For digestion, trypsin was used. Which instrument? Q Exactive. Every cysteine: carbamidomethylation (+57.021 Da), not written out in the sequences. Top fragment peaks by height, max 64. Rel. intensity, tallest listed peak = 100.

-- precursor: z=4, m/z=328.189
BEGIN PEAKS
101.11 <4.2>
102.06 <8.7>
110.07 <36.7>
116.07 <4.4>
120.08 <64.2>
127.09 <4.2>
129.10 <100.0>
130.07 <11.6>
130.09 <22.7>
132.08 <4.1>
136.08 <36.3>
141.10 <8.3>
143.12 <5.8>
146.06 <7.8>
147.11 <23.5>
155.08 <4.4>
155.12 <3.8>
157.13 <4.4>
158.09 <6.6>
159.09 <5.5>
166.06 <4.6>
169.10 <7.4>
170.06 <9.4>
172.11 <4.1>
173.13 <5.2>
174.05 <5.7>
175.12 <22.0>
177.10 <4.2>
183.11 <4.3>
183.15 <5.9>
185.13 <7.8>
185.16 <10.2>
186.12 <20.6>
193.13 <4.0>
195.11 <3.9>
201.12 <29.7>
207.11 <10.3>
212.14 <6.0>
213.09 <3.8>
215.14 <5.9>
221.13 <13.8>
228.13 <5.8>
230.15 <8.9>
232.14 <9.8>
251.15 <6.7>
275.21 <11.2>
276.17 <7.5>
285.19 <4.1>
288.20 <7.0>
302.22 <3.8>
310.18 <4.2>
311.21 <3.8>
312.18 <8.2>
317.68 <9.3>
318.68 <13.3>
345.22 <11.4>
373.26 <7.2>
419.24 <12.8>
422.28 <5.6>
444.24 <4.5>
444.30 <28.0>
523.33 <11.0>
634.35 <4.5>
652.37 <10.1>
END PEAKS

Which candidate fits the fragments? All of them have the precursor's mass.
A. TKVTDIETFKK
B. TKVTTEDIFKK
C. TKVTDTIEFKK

A, namely TKVTDIETFKK.

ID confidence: 0.99
Interpreted peaks: 147.11: y1, 275.21: y2, 422.28: y3, 523.33: y4, 652.37: y5, 230.15: b2, 129.10: y1-H2O, 130.09: y1-NH3, 634.35: y5-H2O, 317.68: y5-H2O(2+), 212.14: b2-H2O, 311.21: b3-H2O, 444.24: internal-KVTD, 101.11: imm(K), 102.06: imm(E), 120.08: imm(F)